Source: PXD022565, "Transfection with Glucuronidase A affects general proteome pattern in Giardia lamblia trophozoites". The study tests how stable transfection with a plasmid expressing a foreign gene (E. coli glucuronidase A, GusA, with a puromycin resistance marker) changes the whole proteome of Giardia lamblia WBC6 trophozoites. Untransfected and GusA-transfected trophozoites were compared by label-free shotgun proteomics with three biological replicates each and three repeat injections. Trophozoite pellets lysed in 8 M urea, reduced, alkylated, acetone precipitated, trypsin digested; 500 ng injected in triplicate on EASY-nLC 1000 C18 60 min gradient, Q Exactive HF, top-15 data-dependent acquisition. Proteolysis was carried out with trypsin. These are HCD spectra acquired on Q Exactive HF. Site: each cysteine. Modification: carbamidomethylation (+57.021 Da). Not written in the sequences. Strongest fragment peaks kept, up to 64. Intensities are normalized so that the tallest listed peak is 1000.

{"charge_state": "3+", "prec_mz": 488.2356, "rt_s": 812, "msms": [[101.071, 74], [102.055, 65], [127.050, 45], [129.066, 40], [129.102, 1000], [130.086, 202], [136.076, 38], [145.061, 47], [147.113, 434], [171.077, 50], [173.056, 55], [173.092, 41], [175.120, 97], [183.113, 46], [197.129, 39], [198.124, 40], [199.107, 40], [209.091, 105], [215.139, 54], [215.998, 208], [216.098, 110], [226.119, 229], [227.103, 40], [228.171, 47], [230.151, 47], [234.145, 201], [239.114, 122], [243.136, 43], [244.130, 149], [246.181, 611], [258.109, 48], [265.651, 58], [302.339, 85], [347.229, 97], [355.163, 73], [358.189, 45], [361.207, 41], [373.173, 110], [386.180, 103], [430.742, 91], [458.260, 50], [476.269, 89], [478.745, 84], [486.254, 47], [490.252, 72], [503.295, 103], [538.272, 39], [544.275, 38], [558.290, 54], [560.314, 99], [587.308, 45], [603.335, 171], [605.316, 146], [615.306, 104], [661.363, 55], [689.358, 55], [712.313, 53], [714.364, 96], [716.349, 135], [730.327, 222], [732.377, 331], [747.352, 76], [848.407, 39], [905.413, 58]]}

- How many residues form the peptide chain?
  Residue count: 14.

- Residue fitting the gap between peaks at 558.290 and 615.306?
  Measured gap 57.016 versus residue mass 57.021: a match to glycine (G).

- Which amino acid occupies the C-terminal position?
  Lysine, symbol K.

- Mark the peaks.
  101.071 immonium Q
102.055 immonium E
129.102 y1-H2O
130.086 y1-NH3
147.113 y1
230.151 b2
234.145 y2
244.130 b5++
258.109 internal-ADA
347.229 y3
358.189 y6-H2O++
458.260 y4-H2O
476.269 y4
558.290 b6
587.308 y5-H2O
605.316 y5
615.306 b7
712.313 b8-H2O
716.349 y6-NH3
730.327 b8
848.407 y7
905.413 y8

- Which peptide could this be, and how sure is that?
  TKADAAGDQEELSK
Estimated probability: 90%
Likely interfering peptide: DKEIEDVK [z=2] - y2 246.181, y3 361.207, b3 373.173, b4 486.254, y4 490.252, y5 603.335, y6 732.377